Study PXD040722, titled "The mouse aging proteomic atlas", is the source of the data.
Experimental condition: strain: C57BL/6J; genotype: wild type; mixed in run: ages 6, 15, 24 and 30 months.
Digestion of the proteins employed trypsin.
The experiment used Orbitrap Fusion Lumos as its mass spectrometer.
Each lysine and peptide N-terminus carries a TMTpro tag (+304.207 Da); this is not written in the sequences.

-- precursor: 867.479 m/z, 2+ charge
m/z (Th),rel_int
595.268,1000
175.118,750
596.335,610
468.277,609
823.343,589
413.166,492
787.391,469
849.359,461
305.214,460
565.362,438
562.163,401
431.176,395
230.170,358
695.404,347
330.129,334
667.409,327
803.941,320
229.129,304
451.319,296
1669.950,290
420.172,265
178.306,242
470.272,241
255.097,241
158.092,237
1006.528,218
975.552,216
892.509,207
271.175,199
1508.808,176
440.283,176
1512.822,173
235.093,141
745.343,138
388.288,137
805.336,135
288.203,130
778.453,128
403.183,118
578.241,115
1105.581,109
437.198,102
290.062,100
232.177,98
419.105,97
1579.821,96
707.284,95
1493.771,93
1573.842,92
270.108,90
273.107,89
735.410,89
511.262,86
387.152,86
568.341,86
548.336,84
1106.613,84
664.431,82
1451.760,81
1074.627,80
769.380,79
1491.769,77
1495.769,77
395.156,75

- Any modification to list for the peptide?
  Yes (oxidation on M4).

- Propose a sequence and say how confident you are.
  YQVM(ox)NNVNK (99%)

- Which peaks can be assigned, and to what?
  m/z 305.214: intact tag
m/z 440.283: a1
m/z 451.319: y1
m/z 468.277: b1
m/z 548.336: y2-17
m/z 565.362: y2
m/z 568.341: a2
m/z 596.335: b2
m/z 664.431: y3
m/z 667.409: a3
m/z 695.404: b3
m/z 892.509: y5
m/z 975.552: y6-64
m/z 1006.528: b6-64
m/z 1074.627: y7-64

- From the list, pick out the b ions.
  b1, b2 and b3.

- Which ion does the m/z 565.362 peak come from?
  The peak at m/z 565.362 is the ion y2, which here means the last 2 residues (NK), charge 1+.